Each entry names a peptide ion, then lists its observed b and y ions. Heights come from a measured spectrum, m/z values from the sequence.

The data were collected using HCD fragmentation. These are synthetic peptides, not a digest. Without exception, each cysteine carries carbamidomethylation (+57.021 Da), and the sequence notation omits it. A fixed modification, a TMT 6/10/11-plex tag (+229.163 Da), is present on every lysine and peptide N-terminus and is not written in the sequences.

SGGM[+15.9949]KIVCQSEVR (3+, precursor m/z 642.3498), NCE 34
> 175.119 999 y1,
> 274.187 679 y2,
> 317.202 120 b1,
> 403.230 20 y3,
> 431.245 40 b3,
> 468.273 120 b5++,
> 490.262 80 y4,
> 524.815 230 b6++,
> 574.349 320 b7++,
> 618.321 70 y5,
> 654.364 90 b8++,
> 674.384 160 y9++,
> 718.394 70 b9++,
> 761.910 60 b10++,
> 778.351 130 y6,
> 804.924 30 y12++,
> 826.431 290 b11++,
> 875.965 130 b12++,
> 877.420 130 y7,
> 990.504 40 y8

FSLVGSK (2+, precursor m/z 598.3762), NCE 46
> 376.276 250 y1,
> 377.239 539 b1,
> 463.308 150 y2,
> 464.271 999 b2,
> 520.329 509 y3,
> 577.355 519 b3,
> 619.398 250 y4,
> 676.423 170 b4,
> 732.482 80 y5,
> 733.445 100 b5,
> 819.514 110 y6

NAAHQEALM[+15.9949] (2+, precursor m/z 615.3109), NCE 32
> 166.053 150 y1,
> 279.137 110 y2,
> 312.177 50 b4++,
> 344.213 10 b1,
> 350.174 30 y3,
> 376.206 250 b5++,
> 415.250 30 b2,
> 440.727 609 b6++,
> 476.246 999 b7++,
> 479.217 10 y4,
> 486.287 160 b3,
> 532.788 130 b8++,
> 623.346 270 b4,
> 744.334 10 y6,
> 751.405 80 b5,
> 880.447 120 b6,
> 951.485 110 b7,
> 1064.569 30 b8